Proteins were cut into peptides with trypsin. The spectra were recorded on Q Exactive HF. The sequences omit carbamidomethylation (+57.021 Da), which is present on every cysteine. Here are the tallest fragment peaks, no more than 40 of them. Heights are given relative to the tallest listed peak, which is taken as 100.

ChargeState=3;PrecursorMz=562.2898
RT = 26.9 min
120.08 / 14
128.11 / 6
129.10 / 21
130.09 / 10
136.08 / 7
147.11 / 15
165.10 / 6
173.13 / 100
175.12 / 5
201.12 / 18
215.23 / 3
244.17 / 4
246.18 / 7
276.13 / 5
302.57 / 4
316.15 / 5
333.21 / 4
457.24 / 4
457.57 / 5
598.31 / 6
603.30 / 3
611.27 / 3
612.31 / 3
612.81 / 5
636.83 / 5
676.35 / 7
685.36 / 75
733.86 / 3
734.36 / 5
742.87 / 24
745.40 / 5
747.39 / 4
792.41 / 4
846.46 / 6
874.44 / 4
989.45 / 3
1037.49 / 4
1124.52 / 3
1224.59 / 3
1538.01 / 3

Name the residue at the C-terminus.
Lysine, written K.

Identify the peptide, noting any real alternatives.
TVDPFTRKDEYSVK - high, 99%

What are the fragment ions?
120.08 imm(F) | 129.10 y1-H2O | 130.09 y1-NH3 | 136.08 imm(Y) | 147.11 y1 | 173.13 a2 | 201.12 b2 | 246.18 y2 | 316.15 b3 | 333.21 y3 | 457.24 y11^3+ | 457.57 y11^3+ isotope | 636.83 y10^2+ | 676.35 y11-H2O^2+ | 685.36 y11^2+ | 733.86 y12-H2O^2+ | 734.36 y12-NH3^2+ | 742.87 y12^2+ | 745.40 internal PFTRKD | 792.41 y13^2+